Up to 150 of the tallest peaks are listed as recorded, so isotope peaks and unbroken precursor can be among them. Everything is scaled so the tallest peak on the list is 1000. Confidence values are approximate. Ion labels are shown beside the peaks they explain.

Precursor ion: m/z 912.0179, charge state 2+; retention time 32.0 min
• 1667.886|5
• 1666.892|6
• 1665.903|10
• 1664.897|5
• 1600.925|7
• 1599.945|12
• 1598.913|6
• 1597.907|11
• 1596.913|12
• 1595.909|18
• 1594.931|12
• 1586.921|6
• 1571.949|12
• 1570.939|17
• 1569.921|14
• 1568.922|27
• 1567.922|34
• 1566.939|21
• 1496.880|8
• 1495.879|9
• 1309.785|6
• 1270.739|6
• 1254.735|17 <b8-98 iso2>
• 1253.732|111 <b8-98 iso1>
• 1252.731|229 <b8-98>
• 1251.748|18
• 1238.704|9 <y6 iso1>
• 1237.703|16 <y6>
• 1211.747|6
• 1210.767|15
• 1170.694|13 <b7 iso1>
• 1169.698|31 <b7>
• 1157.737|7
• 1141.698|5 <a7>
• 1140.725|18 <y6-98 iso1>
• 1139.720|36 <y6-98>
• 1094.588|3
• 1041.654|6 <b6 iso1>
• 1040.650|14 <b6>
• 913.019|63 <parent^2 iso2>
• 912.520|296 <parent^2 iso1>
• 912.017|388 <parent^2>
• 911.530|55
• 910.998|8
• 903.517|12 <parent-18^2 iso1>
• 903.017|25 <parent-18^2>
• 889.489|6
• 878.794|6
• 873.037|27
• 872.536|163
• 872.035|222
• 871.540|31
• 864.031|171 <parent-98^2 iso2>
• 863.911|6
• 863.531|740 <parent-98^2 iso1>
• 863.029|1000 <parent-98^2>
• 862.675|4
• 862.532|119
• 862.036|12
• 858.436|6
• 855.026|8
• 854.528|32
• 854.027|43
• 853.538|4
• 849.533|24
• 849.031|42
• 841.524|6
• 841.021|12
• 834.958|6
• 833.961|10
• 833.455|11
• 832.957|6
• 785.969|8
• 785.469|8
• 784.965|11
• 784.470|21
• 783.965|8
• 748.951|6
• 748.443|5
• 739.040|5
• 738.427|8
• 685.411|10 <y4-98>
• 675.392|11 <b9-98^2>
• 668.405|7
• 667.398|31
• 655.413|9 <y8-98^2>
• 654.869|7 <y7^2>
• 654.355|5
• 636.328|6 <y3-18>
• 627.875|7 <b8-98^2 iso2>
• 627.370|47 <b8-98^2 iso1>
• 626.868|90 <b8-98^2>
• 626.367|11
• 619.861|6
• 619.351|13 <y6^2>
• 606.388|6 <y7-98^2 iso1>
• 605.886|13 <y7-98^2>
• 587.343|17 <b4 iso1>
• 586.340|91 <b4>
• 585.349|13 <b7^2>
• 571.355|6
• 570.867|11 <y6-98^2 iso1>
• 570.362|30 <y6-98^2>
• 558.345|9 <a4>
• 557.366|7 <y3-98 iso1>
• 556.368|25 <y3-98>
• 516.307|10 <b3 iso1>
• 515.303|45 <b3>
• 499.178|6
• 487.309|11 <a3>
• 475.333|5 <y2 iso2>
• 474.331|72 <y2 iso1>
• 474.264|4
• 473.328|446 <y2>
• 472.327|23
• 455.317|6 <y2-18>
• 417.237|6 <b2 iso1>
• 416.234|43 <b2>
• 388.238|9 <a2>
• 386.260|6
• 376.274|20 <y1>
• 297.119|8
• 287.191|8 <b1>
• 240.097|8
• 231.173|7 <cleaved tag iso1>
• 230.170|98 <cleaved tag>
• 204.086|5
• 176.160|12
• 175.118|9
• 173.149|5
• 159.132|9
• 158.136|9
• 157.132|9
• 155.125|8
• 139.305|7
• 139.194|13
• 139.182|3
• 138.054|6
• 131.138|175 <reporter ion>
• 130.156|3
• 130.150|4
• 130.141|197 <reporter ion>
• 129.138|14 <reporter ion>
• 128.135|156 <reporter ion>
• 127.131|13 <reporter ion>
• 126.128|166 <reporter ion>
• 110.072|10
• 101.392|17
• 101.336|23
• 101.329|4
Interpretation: [TMT6plex]-GEVAPK[TMT6plex]ET[Phospho]PK[TMT6plex] (prob. 99%)
PTMs: a TMT 6/10/11-plex tag on the N-terminus, a TMT 6/10/11-plex tag on K6, phosphorylation on T8 and a TMT 6/10/11-plex tag on K10
Molecular formula: C70[13C]12H139N15[15N]3O25P
Monoisotopic mass: 1822.0210 Da
Precursor mass error: +0.1 ppm
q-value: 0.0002
Protein: MARCKS-related protein (Marcksl1, P28667)
Location: 78-87
Neutral mass: 1822.021 Da

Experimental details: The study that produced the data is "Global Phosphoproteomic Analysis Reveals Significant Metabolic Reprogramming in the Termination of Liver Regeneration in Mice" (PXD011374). The analysed material came from Mus musculus. Recorded for this sample: material: liver; extract: phosphopeptides (IMAC enrichment). For digestion, trypsin was used. MS instrument: Q Exactive Plus | fragmentation: HCD.